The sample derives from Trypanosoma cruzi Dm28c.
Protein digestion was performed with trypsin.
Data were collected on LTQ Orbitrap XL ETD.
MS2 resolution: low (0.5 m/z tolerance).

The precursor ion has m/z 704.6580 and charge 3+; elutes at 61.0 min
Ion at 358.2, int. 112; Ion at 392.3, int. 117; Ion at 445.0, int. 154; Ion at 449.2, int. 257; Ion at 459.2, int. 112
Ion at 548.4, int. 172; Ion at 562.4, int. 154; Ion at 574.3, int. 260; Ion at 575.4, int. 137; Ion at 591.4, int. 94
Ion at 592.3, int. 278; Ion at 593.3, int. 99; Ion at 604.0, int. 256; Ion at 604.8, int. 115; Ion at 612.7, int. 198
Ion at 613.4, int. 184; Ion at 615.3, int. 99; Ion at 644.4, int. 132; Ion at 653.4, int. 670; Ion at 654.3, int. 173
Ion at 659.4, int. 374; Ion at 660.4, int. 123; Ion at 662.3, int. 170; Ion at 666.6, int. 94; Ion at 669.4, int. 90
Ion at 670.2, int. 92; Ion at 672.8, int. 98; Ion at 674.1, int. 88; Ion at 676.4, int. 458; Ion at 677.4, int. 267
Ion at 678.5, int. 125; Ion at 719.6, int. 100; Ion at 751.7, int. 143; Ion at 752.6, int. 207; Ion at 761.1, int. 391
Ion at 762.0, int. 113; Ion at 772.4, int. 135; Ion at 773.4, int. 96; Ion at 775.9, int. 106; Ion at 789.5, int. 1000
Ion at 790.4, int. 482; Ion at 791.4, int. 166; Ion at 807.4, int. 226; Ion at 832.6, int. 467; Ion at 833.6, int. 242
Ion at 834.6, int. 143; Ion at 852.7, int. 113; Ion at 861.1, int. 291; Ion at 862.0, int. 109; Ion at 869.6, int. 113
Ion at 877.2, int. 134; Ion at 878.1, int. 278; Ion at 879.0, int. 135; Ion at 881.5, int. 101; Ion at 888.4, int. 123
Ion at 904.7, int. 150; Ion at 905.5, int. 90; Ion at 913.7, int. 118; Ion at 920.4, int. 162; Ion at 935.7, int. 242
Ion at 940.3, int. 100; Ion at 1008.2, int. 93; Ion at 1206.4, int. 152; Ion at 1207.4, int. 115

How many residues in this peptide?
Number of residues: 21.

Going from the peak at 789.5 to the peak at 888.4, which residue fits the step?
Observed difference: 98.9. Matching residue: valine (V). Residue mass: 99.1.

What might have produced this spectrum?
SGAAASM(ox)PGMMDTVLNLGMNK
Confidence in the match: 99%

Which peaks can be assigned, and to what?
[(392.3, "y3 +MNK"), (449.2, "y4 +G"), (676.4, "y6 +NL"), (789.5, "y7 +L"), (888.4, "y8 +V"), (761.1, "y14^2+"), (878.1, "y16^2+ +SM(ox)"), (913.7, "y17^2+ +A"), (358.2, "b5"), (592.3, "b7 +SM(ox)"), (877.2, "b10 +PGM"), (612.7, "b13^2+ +MDT"), (662.3, "b14^2+ +V"), (775.9, "b16^2+ +LN"), (832.6, "b17^2+ +L"), (861.1, "b18^2+ +G"), (659.4, "y6-NH3"), (772.4, "y7-NH3"), (574.3, "b7-H2O"), (653.4, "b14-H2O^2+"), (445.0, "y8^2+ or b6"), (562.4, "y5 or b12^2+"), (593.3, "b7 M+1"), (660.4, "y6-NH3 M+1"), (790.4, "y7 M+1")]

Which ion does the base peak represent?
The peak at m/z 789.5 is assigned to y7, which represents the last 7 residues (LNLGMNK), charge 1+.

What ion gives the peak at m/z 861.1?
The ion observed at m/z 861.1 is b18^2+. It represents the first 18 residues (SGAAASMPGMMDTVLNLG), charge 2+.